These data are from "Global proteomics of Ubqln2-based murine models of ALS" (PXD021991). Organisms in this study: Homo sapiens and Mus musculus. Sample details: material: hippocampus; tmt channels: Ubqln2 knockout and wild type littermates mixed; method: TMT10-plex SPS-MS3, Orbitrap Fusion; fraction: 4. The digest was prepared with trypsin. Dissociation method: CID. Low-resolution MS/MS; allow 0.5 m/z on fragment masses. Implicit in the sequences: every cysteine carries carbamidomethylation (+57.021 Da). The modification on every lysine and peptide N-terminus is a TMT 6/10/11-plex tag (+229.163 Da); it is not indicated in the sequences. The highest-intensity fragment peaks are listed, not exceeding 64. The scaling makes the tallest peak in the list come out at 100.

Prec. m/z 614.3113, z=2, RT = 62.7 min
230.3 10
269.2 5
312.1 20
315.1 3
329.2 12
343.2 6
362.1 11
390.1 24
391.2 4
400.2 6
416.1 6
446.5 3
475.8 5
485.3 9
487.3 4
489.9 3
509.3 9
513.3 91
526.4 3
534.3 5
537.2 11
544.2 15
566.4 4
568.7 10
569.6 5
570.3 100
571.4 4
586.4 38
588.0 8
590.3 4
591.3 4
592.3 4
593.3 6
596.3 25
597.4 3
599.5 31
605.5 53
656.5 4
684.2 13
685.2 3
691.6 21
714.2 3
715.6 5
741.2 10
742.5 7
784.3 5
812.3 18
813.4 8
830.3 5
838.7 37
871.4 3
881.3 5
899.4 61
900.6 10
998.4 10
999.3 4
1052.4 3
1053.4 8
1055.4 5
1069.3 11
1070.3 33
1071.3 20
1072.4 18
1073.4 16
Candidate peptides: {"CFFGASPGR": "99%"}
PTMs: only the fixed ones | Calculated mass: 1226.6069 Da | Error: +0.9 ppm | Explained intensity: 39% | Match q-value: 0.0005 | Measured neutral mass: 1226.608 Da | Order not shown by the fragments: P7-G8
Peak assignments:
- y(3)-NH3, 312.1
- y(3), 329.2
- a(1), 362.1
- b(1), 390.1
- b(1) iso1, 391.2
- y(4), 416.1
- y(5), 487.3
- a(2), 509.3
- b(2), 537.2
- y(6), 544.2
- precursor-H2O++, 605.5
- b(3), 684.2
- b(3) iso1, 685.2
- b(4), 741.2
- a(5), 784.3
- b(5), 812.3
- b(5) iso1, 813.4
- y(8), 838.7
- a(6), 871.4
- b(6)-H2O, 881.3
- b(6), 899.4
- b(6) iso1, 900.6
- b(8), 1053.4